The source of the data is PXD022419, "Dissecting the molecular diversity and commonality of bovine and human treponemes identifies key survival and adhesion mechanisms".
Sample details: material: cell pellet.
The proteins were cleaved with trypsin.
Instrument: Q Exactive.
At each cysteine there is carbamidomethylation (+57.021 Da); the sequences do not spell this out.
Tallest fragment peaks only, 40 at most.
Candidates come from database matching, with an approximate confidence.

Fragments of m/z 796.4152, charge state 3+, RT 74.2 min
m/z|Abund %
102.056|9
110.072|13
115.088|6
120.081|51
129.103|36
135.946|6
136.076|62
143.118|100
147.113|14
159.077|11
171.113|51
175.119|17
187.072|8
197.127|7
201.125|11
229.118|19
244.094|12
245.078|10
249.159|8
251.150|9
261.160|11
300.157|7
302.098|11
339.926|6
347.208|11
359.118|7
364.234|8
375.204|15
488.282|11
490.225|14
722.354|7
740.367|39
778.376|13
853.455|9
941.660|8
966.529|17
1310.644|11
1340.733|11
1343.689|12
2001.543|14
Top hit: AVLDAGDEYLGGFIILHIDNNK [high, 90%]
Modified residues: none; Elemental formula: C108H167N27O34; Backbone bonds with an ion: 9 of 21; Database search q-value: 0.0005; Measured neutral mass: 2386.224 Da; Residues whose order the peaks leave open: A1-V2, L3-L10, G11-I14, H17-I18
Fragment ions: immonium E (102.056), immonium H (110.072), immonium F (120.081), y1-H2O (129.103), immonium Y (136.076), a2 (143.118), y1 (147.113), int(DA-CO) (159.077), b2 (171.113), int(DA) (187.072), int(LD-CO) (201.125), int(LD) (229.118), int(DAG) (244.094), int(DE) (245.078), int(LH) (251.150), y2 (261.160), int(LDA) (300.157), int(GDE) (302.098), int(DAGD) (359.118), int(ILH) (364.234), y3 (375.204), y4 (490.225), y6-H2O (722.354), y6 (740.367), y7 (853.455), y8 (966.529), y12 (1340.733)